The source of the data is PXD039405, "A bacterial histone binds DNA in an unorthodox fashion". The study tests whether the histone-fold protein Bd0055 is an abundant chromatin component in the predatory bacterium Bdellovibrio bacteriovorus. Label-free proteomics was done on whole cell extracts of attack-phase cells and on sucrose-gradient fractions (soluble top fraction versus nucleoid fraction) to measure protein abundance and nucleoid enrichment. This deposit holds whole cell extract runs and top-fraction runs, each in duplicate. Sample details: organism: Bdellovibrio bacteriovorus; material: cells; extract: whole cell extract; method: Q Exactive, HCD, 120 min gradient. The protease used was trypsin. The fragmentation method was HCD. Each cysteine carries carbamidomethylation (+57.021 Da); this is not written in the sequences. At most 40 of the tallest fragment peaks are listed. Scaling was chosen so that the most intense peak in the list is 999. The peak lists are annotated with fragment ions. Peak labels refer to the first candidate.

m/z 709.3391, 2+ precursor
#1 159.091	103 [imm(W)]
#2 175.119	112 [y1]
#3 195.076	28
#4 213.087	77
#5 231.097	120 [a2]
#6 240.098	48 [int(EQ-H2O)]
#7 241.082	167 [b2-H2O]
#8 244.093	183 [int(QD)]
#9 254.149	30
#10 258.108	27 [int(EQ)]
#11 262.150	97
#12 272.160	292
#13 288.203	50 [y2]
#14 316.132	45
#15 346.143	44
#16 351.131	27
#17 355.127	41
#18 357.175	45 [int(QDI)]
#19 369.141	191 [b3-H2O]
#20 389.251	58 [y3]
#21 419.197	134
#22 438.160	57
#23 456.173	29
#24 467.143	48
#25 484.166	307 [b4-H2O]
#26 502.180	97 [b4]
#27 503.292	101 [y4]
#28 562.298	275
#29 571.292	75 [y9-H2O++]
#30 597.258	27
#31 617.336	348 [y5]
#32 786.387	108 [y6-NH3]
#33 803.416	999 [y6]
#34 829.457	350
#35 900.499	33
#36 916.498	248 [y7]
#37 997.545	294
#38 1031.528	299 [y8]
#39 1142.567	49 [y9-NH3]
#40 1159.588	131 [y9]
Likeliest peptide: EEQDIWNNTLR
Chance of being right: 0.99
Molecular formula: C60H92N18O22
Calculated monoisotopic mass: 1416.6634 Da
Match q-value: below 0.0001
Protein match: Uncharacterized protein (Bd2781, Q6MJJ6)
Position in protein: 331-341
Species: Bdellovibrio bacteriovorus
Neutral mass: 1416.664 Da
Residues whose order the peaks leave open: none
Probably mixed in: TGLM[Oxidation]PAPGLPNGFK (2+), giving 272.160 b3 | 419.197 b4 | 562.298 y5 | 829.457 y8 | 900.499 y9 | 997.545 y10